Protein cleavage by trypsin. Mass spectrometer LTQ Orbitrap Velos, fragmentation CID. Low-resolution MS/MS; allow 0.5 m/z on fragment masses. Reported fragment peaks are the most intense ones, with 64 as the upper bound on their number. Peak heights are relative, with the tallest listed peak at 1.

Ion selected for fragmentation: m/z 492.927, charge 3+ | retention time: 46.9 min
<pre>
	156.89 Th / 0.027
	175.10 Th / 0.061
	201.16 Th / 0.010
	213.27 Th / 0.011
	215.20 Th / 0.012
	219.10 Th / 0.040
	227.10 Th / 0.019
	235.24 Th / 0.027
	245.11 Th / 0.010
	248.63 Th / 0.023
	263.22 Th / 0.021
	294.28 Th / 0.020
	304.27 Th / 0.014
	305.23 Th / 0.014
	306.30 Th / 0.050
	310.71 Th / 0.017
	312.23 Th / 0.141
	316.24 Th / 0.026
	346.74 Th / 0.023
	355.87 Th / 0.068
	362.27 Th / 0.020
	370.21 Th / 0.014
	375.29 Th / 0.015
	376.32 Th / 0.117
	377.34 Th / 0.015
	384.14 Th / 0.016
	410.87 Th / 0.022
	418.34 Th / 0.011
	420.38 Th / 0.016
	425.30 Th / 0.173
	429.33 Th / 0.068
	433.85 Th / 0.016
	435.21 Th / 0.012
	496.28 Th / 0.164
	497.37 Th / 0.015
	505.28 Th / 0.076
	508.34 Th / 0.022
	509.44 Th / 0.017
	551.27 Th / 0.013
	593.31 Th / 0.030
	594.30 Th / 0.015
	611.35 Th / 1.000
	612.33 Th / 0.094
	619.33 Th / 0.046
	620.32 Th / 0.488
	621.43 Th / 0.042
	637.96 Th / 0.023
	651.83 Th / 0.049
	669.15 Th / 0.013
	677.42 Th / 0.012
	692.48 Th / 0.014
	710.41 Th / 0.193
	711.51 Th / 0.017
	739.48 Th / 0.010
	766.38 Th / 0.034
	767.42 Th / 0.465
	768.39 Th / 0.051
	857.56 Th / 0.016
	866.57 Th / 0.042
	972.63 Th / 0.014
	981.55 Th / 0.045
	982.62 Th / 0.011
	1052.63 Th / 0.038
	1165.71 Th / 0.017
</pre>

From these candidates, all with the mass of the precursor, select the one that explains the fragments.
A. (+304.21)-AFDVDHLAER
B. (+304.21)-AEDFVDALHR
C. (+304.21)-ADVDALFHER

B ((+304.21)-AEDFVDALHR).

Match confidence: 99%
Fragment matches: 175.10 (y1); 248.63 (y4++); 306.30 (y5++); 312.23 (y2); 346.74 (y6-H2O++); 355.87 (y6++); 376.32 (b1); 377.34 (b1 13C); 425.30 (y3); 429.33 (y7++); 496.28 (y4); 497.37 (y4 13C); 505.28 (b2); 593.31 (y5-H2O); 594.30 (y5-H2O 13C); 611.35 (y5); 612.33 (y5 13C); 620.32 (b3); 621.43 (b3 13C); 651.83 (b9++); 710.41 (y6); 711.51 (y6 13C); 767.42 (b4); 768.39 (b4 13C); 866.57 (b5); 981.55 (b6); 982.62 (b6 13C); 1052.63 (b7)